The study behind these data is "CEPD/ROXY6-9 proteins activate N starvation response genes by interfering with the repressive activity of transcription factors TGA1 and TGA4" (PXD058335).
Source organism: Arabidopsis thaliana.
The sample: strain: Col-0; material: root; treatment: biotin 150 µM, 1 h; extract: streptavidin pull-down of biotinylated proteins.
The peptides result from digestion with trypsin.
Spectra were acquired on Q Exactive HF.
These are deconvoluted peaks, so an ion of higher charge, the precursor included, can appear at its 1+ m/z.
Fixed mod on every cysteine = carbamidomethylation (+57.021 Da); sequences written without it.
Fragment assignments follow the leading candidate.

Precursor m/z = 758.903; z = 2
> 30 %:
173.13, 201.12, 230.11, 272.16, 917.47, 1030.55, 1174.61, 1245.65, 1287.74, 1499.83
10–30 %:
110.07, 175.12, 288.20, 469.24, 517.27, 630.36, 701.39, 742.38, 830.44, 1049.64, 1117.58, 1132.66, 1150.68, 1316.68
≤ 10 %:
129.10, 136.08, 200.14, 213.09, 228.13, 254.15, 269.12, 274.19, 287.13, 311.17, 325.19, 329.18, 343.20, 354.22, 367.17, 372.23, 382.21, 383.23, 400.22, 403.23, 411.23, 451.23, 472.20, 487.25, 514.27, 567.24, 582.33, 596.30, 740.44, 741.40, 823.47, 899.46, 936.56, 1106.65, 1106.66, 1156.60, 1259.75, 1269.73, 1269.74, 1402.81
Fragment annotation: 175.12 (y1); 274.19 (y2); 403.23 (y3); 517.27 (y4); 701.39 (y6); 830.44 (y7); 917.47 (y8); 1030.55 (y9); 1117.58 (y10); 1174.61 (y11); 1245.65 (y12); 1316.68 (y13); 201.12 (b2); 272.16 (b3); 343.20 (b4); 400.22 (b5); 487.25 (b6); 899.46 (y8-H2O); 1156.60 (y11-H2O); 254.15 (b3-H2O); 325.19 (b4-H2O); 382.21 (b5-H2O); 469.24 (b6-H2O); 582.33 (b7-H2O); 173.13 (a2); 372.23 (a5); 200.14 (int. IN-CO); 228.13 (int. IN); 287.13 (int. AAGS); 329.18 (int. AGSI)
Ranked matches:
- SLAAGSISEAINEVR, probability 0.99
Modified residues: none
Cleavages seen: 12 of 14
Order taken from the database: S1-L2, A10-I11